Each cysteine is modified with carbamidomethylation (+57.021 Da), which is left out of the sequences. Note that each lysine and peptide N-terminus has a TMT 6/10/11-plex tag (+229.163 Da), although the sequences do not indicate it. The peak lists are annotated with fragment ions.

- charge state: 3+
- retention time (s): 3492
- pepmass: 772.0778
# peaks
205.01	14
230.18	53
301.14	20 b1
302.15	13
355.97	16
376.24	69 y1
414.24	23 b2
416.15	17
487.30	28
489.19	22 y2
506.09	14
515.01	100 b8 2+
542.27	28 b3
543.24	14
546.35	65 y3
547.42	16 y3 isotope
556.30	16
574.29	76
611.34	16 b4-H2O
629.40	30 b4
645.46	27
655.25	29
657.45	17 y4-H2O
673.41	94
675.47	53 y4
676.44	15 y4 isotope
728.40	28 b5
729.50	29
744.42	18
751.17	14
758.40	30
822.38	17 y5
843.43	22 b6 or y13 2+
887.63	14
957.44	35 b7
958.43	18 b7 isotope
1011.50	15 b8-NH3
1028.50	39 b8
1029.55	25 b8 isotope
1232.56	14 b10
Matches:
1. ALQSVDNAFGM[+15.9949]LM[+15.9949]EGLK | secure, 99%
Modified residues: oxidation on M11 and oxidation on M13
Formula: C95[13C]8H170N22[15N]2O31S2
Theoretical neutral mass: 2313.2114 Da
Measured neutral mass: 2313.212 Da

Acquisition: The specimen is from Mus musculus. Mice were treated with chemotherapy (doxorubicin, cyclophosphamide and paclitaxel) to relate intestinal inflammation, gut microbiome changes and cognitive changes. Proteins were quantified in one TMT multiplex combining treated and control samples, split into basic-pH super-fractions. The peptides come from proteins digested with trypsin. Which instrument? Orbitrap Eclipse. Fragments were measured at unit resolution, so match them within 0.5 m/z.